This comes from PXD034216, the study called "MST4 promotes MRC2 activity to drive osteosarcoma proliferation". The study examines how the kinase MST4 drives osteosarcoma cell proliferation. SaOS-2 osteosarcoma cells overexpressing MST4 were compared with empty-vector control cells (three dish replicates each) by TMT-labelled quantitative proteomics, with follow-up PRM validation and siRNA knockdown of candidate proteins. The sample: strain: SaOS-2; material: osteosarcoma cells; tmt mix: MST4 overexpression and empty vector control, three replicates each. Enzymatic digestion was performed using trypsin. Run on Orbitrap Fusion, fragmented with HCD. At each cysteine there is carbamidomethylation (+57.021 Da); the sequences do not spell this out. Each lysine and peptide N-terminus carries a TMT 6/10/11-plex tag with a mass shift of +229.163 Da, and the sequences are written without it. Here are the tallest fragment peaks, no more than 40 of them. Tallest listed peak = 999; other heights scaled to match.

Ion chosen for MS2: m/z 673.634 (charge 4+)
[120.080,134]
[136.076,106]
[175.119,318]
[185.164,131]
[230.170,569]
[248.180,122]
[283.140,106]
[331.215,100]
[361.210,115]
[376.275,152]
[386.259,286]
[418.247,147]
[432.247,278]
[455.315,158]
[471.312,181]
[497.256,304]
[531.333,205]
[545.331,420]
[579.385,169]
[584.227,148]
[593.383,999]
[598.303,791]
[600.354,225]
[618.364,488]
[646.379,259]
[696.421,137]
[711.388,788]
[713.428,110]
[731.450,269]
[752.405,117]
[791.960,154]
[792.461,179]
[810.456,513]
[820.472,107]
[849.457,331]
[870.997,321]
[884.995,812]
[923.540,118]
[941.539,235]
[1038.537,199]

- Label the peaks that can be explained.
  - y1, 175.119
- y4, 497.256
- y5, 598.303
- y6, 711.388
- y7, 810.456
- y8, 923.540
- b1, 331.215
- b2, 418.247
- b3, 531.333
- b4, 618.364
- b5, 731.450
- b7(2+), 593.383
- b11(2+), 791.960
- b12(2+), 820.472
- b13(2+), 884.995
- b14(2+), 941.539
- b4-18, 600.354
- int(PGQ), 283.140
- int(PK), 455.315
- int(PGQDGE), 584.227
- whole tag, 230.170
- b11(2+) iso1, 792.461

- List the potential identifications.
  TSISIPKPGQDGEIVITGQHR - confident

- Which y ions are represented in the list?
  y1, y4, y5, y6, y7 and y8.